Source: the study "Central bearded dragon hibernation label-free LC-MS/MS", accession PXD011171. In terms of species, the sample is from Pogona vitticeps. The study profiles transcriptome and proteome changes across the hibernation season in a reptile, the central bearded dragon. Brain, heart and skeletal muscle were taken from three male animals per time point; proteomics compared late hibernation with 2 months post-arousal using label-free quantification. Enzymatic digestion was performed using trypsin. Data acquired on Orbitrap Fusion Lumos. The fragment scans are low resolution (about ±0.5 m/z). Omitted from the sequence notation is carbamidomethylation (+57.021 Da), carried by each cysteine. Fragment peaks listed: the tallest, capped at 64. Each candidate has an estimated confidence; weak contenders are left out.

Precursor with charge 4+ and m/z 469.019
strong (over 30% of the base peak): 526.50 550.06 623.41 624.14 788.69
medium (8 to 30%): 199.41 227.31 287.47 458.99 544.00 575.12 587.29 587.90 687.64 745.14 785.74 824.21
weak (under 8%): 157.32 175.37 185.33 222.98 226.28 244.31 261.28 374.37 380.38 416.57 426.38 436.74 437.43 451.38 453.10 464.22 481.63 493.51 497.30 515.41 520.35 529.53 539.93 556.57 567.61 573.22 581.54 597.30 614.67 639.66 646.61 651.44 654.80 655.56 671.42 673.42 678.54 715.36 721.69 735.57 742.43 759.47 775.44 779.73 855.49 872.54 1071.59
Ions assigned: b2 = 227.31, y4++ = 287.47, y11+++ = 458.99, y8++ = 493.51, y14-H2O+++ or y14-NH3+++ = 544.00, y14+++ = 550.06, y4 = 573.22, y9++ = 575.12, y15+++ = 587.29, y10++ = 623.41, y11++ = 687.64, b13++ = 715.36, y6-NH3 = 742.43, y12++ = 745.14, y6 = 759.47, y13++ = 788.69, y14++ = 824.21, y7-NH3 = 855.49, y7 = 872.54
Matches:
* ILASDKPYILADELRR: 0.99
Modified residues: none
Share of listed intensity explained: 51%
Bond coverage: 12 of 15
From protein: Alpha-actinin-2 isoform X1 (ACTN2, A0A6J0T6C4)
Position in protein: 838-853
Protein's organism: Pogona vitticeps
Order not shown by the fragments: A11-D12, L14-R16